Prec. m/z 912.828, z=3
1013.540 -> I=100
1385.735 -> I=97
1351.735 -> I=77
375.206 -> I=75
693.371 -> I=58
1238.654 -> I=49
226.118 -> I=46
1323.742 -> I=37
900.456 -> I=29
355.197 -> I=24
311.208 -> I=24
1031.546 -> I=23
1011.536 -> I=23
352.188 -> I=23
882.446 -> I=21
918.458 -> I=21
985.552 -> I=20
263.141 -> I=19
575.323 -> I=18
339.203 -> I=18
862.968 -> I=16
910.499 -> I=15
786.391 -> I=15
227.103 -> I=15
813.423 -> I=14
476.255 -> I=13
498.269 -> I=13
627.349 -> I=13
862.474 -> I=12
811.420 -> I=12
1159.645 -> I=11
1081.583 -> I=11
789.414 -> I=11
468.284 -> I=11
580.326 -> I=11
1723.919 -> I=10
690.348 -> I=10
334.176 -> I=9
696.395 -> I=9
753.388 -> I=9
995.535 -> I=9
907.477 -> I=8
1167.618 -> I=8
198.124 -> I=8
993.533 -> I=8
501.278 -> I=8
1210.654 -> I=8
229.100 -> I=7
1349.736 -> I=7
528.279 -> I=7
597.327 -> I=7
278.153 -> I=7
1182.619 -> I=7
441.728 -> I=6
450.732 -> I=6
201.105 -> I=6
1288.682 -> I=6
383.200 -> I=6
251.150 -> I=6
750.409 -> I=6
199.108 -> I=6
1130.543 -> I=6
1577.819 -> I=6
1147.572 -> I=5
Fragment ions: y2+ +MK (278.153); y3+ +P (375.206); y4+ +T (476.255); y5+ +V (575.323); y6+ +D (690.348); y7+ +V (789.414); y8+ +E (918.458); y9+ +I (1031.546); y10+ +K (1159.645); y10++ (580.326); y11+ +E (1288.682); y12+ +P (1385.735); y12++ (693.371); y16+ (1723.919); y16++ (862.474); b4+ (528.279); b5+ +V (627.349); b6+ +W (813.423); b7+ +S (900.456); b7++ (450.732); b8+ +L (1013.540); b10+ +PG (1167.618); b11+ +A (1238.654); b12+ +I (1351.735); b14+ +PE (1577.819); b19++ (1081.583); y17-NH3++ (910.499); b7-H2O+ (882.446); b7-H2O++ (441.728); b8-H2O+ (995.535); b8-H2O++ (498.269); a8+ (985.552); a11+ (1210.654); a12+ (1323.742); int(TP) (199.108); int(PM-CO) (201.105); int(PGA) (226.118); int(PE) (227.103); int(PM) (229.100); int(LPGA) (339.203); int(PEK) (355.197); int(IPEK) (468.284); int(PEKIE) (597.327); int(PEKIEV) (696.395); y16++ 13C (862.968)
Ranked matches: {"REIEVWSLPGAIPEKIEVDVTPMK": "high"}
Mods: none; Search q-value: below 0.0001; From protein: Large ribosomal subunit protein bL25 (rplY, Q1D293); Residues whose order the peaks leave open: R1-E4, P9-G10, M23-K24

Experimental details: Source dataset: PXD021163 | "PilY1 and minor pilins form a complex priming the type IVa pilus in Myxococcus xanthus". Organism: Myxococcus xanthus DK 1622. Sample details: strain: DK1622 derivative. Digestion enzyme: trypsin. Instrument for these spectra: Q Exactive.